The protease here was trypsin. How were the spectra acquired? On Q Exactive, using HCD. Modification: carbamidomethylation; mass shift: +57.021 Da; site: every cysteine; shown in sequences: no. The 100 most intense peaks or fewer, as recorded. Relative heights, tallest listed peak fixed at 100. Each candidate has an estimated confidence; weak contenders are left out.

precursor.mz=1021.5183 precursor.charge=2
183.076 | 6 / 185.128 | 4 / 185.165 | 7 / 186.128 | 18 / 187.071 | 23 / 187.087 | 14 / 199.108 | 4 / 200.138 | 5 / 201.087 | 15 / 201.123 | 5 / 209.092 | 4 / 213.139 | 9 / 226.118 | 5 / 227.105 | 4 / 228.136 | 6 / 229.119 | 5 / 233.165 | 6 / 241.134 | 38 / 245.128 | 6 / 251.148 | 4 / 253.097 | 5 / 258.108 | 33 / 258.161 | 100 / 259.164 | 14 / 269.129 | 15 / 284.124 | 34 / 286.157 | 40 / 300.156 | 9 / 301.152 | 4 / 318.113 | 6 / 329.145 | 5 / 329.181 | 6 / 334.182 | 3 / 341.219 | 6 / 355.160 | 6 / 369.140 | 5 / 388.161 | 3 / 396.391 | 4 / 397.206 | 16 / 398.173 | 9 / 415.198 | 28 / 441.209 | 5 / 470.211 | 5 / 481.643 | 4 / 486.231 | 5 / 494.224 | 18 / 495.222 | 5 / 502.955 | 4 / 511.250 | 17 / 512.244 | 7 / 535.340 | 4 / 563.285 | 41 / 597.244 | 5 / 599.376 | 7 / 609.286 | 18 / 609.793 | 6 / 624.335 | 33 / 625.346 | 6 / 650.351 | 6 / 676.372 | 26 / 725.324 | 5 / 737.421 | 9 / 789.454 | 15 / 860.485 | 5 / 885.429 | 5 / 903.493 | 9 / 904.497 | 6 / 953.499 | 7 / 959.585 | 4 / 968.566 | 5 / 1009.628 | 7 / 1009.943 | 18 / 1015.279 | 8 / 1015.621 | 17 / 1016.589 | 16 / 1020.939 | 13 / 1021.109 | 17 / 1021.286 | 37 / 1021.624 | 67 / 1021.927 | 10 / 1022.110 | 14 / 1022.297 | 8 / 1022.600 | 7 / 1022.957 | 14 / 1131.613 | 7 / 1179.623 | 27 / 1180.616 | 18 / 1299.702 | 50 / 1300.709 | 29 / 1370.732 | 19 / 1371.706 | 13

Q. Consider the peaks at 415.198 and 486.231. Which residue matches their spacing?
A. Delta = 71.033; match: alanine (A) (residue mass 71.037).

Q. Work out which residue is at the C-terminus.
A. The residue is lysine (K).

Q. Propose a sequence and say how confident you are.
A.
1. WVEAGEAPADINLLGEMVK [0.99]

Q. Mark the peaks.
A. 258.11 internal-EAG; 258.16 a2; 259.16 a2 isotope; 284.12 internal-PAD; 286.16 b2; 300.16 internal-VEA; 318.11 internal-GEM; 329.15 internal-AGEA; 341.22 internal-INL; 355.16 internal-GEAP; 397.21 internal-PADI; 415.20 b3; 486.23 b4; 511.25 internal-PADIN; 563.29 y5; 624.34 internal-PADINL; 650.35 y12++; 676.37 y6; 725.32 b7-H2O; 789.45 y7; 903.49 y8; 904.50 y8 isotope; 1016.59 y9; 1131.61 y10; 1299.70 y12; 1300.71 y12 isotope; 1370.73 y13

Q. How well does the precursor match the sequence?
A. By calculation the m/z is 1021.5168, which means an error of +1.5 ppm.